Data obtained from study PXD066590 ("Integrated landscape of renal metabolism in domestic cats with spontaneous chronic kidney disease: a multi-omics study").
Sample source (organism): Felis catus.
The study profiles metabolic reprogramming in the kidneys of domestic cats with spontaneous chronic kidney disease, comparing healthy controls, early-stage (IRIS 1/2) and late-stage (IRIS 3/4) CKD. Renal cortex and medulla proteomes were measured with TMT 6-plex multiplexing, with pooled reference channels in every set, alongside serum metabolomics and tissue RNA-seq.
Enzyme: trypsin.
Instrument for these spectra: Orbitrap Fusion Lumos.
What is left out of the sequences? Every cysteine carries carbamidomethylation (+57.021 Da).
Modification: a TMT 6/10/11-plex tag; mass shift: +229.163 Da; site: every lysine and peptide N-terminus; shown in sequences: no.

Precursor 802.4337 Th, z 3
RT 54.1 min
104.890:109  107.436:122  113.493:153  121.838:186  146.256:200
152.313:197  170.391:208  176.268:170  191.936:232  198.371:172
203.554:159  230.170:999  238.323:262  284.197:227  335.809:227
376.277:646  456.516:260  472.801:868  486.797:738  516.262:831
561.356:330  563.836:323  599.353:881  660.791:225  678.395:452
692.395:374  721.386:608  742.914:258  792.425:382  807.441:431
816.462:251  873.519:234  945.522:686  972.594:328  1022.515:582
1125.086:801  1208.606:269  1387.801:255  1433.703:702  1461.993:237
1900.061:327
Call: GNDKVPGAWTEACGQK
Chance of being right: 0.99
Modifications: only the fixed ones; Error: +0.6 ppm; Matched intensity: 60%; Bond coverage: 11 of 15; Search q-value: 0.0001; From protein: 10-formyltetrahydrofolate dehydrogenase (ALDH1L1, A0ABI7XFW3); Species: Felis catus; Precursor neutral mass: 2404.279 Da
Peak annotations:
* 376.277 = y1
* 561.356 = y3
* 721.386 = y4
* 792.425 = y5
* 1022.515 = y7
* 1208.606 = y8
* 1433.703 = y11
* 945.522 = y13^2+
* 516.262 = b3
* 873.519 = b4
* 972.594 = b5
* 486.797 = b5^2+
* 563.836 = b7^2+
* 599.353 = b8^2+
* 692.395 = b9^2+
* 742.914 = b10^2+
* 807.441 = b11^2+
* 230.170 = cleaved tag